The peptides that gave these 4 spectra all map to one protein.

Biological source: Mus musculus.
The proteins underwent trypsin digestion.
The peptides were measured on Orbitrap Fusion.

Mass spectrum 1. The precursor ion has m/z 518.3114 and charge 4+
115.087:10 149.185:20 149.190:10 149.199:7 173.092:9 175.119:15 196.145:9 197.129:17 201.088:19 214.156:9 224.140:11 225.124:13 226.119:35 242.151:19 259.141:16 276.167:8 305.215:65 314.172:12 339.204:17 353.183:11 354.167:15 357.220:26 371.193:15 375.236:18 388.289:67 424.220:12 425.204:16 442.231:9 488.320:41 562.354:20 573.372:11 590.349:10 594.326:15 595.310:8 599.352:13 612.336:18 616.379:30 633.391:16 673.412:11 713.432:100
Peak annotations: 175.119: y1 +R, 276.167: y2 +T, 375.236: y3 +V, 488.320: y4 +L, 616.379: y5 +Q, 713.432: y6 +P, 357.220: y6²⁺, 573.372: y7²⁺ +K(tmtpro), 673.412: y9²⁺ +AE, 242.151: b2 +QL, 371.193: b3 +E, 442.231: b4 +A, 612.336: b6 +LG, 259.141: y2-NH3, 599.352: y5-NH3, 224.140: b2-H2O, 225.124: b2-NH3, 353.183: b3-H2O, 354.167: b3-NH3, 424.220: b4-H2O, 425.204: b4-NH3, 594.326: b6-H2O, 595.310: b6-NH3, 214.156: a2, 173.092: internal EA-CO, 201.088: internal EA, 226.119: internal PQ, 314.172: internal LEA, 339.204: internal PQL, 562.354: internal EK(tmtpro), 633.391: internal AEK(tmtpro), 305.215: whole tag
Candidate peptides: {"QLEALGLAEK(tmtpro)PQLVTR": "firm"}

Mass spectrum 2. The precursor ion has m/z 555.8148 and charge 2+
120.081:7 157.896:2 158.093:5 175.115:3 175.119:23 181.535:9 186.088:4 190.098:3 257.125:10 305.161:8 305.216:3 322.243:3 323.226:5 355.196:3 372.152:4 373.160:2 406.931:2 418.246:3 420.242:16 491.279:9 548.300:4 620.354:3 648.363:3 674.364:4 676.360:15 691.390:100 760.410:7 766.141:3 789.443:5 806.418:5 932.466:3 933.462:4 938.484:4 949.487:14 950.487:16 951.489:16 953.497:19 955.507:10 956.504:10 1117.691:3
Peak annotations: 175.119: y1 +R, 620.354: y5, 691.390: y6 +A, 420.242: b1 +(tmtpro)-N(deam), 491.279: b2 +A, 548.300: b3 +G, 676.360: b4 +Q, 789.443: b5 +I, 158.093: y1-NH3, 305.161: y2-NH3, 418.246: y3-NH3, 674.364: y6-NH3, 648.363: a4, 186.088: internal GQ, 257.125: internal AGQ, 120.081: immonium F, 305.216: whole tag
Candidate peptides: {"(tmtpro)-N(deam)AGQIFR": "firm"}

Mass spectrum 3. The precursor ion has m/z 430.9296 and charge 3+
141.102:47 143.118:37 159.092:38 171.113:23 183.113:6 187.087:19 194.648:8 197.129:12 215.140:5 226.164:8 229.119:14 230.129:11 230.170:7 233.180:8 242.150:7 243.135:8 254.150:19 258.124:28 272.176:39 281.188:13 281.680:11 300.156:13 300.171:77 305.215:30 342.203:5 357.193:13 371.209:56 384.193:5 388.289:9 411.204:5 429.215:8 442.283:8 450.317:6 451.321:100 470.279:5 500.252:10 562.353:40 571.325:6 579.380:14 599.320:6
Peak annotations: 451.321: y1 +K(tmtpro), 226.164: y1²⁺, 579.380: y2 +Q, 300.171: b2 +LW, 371.209: b3 +A, 470.279: b4 +V, 599.320: b5 +E, 562.353: y2-NH3, 281.680: y2-NH3²⁺, 272.176: a2, 442.283: a4, 571.325: a5, 143.118: internal AV-CO, 171.113: internal AV, 215.140: internal EL-CO, 229.119: internal VE, 230.129: internal WA-CO, 242.150: internal LQ, 243.135: internal EL, 258.124: internal WA, 300.156: internal AVE, 342.203: internal VEL, 357.193: internal WAV, 159.092: immonium W, 305.215: whole tag
Candidate peptides: {"LWAVELQK(tmtpro)": "firm"}

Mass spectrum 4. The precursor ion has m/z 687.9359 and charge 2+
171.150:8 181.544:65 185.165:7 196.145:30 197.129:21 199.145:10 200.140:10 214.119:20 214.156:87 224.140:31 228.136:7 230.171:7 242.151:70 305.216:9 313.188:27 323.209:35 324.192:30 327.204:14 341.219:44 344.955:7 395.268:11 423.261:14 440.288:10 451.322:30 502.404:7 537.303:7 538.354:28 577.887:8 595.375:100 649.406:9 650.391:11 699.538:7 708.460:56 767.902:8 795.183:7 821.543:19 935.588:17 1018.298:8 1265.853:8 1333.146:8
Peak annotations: 451.322: y1 +K(tmtpro), 538.354: y2 +S, 595.375: y3 +G, 708.460: y4 +L, 821.543: y5 +L, 935.588: y6 +N, 242.151: b2 +QI, 341.219: b3 +V, 440.288: b4 +V, 224.140: b2-H2O, 323.209: b3-H2O, 324.192: b3-NH3, 423.261: b4-NH3, 537.303: b5-NH3, 649.406: b6-H2O, 650.391: b6-NH3, 214.156: a2, 171.150: internal VV-CO, 199.145: internal VV, 200.140: internal NL-CO, 214.119: internal VN, 228.136: internal NL, 313.188: internal VVN, 327.204: internal VNL, 305.216: whole tag
Candidate peptides: {"QIVVNLLGSK(tmtpro)": "firm"}

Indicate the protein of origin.
Synaptojanin-1 (Synj1, Q8CHC4).